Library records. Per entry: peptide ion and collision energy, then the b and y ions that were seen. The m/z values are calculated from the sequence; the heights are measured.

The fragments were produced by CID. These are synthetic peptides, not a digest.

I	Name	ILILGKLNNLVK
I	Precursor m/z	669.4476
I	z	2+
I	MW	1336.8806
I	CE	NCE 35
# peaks
mz:227.175 ab:34 "b2",
mz:246.181 ab:6 "y2",
mz:340.259 ab:37 "b3",
mz:359.265 ab:7 "y3",
mz:376.276 ab:1 "b7(2+)",
mz:414.769 ab:2 "y7(2+)",
mz:443.279 ab:6 "y8(2+)",
mz:453.344 ab:12 "b4",
mz:473.308 ab:23 "y4",
mz:490.319 ab:2 "b9(2+)",
mz:499.821 ab:23 "y9(2+)",
mz:510.365 ab:7 "b5",
mz:546.861 ab:3 "b10(2+)",
mz:556.364 ab:95 "y10(2+)",
mz:587.351 ab:6 "y5",
mz:596.395 ab:3 "b11(2+)",
mz:612.906 ab:29 "y11(2+)",
mz:638.460 ab:9 "b6",
mz:751.544 ab:2 "b7",
mz:828.530 ab:19 "y7",
mz:865.587 ab:17 "b8",
mz:885.552 ab:100 "y8",
mz:979.630 ab:6 "b9",
mz:998.636 ab:60 "y9",
mz:1092.714 ab:12 "b10",
mz:1111.720 ab:22 "y10",
mz:1191.782 ab:21 "b11"

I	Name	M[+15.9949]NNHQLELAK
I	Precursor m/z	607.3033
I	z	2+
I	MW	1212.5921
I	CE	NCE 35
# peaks
mz:218.150 ab:37 "y2",
mz:262.086 ab:15 "b2",
mz:331.234 ab:67 "y3",
mz:376.129 ab:13 "b3",
mz:419.743 ab:9 "y7(2+)",
mz:442.190 ab:28 "b7(2+)",
mz:460.277 ab:33 "y4",
mz:476.764 ab:22 "y8(2+)",
mz:498.732 ab:28 "b8(2+)",
mz:513.187 ab:33 "b4",
mz:533.786 ab:15 "y9(2+)",
mz:573.361 ab:39 "y5",
mz:641.246 ab:24 "b5",
mz:701.419 ab:46 "y6",
mz:754.330 ab:37 "b6",
mz:838.478 ab:67 "y7",
mz:883.373 ab:100 "b7",
mz:952.521 ab:33 "y8",
mz:996.457 ab:87 "b8",
mz:1066.564 ab:2 "y9",
mz:1067.494 ab:96 "b9"

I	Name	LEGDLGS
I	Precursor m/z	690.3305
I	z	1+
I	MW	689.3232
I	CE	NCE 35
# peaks
mz:243.134 ab:8 "b2",
mz:276.155 ab:2 "y3",
mz:300.155 ab:4 "b3",
mz:391.182 ab:3 "y4",
mz:415.182 ab:40 "b4",
mz:448.204 ab:12 "y5",
mz:528.266 ab:100 "b5",
mz:577.246 ab:3 "y6",
mz:585.288 ab:77 "b6"

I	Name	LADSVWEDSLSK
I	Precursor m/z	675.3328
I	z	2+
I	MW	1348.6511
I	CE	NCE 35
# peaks
mz:234.145 ab:3 "y2",
mz:300.155 ab:8 "b3",
mz:347.229 ab:4 "y3",
mz:387.187 ab:5 "b4",
mz:432.709 ab:2 "y7(2+)",
mz:434.261 ab:8 "y4",
mz:482.243 ab:2 "y8(2+)",
mz:486.256 ab:22 "b5",
mz:525.759 ab:2 "y9(2+)",
mz:549.288 ab:13 "y5",
mz:583.272 ab:5 "y10(2+)",
mz:618.791 ab:7 "y11(2+)",
mz:801.378 ab:4 "b7",
mz:864.410 ab:100 "y7",
mz:916.405 ab:5 "b8",
mz:963.478 ab:11 "y8",
mz:1003.437 ab:4 "b9",
mz:1050.510 ab:11 "y9",
mz:1116.521 ab:2 "b10",
mz:1165.537 ab:19 "y10",
mz:1203.553 ab:5 "b11",
mz:1236.574 ab:2 "y11"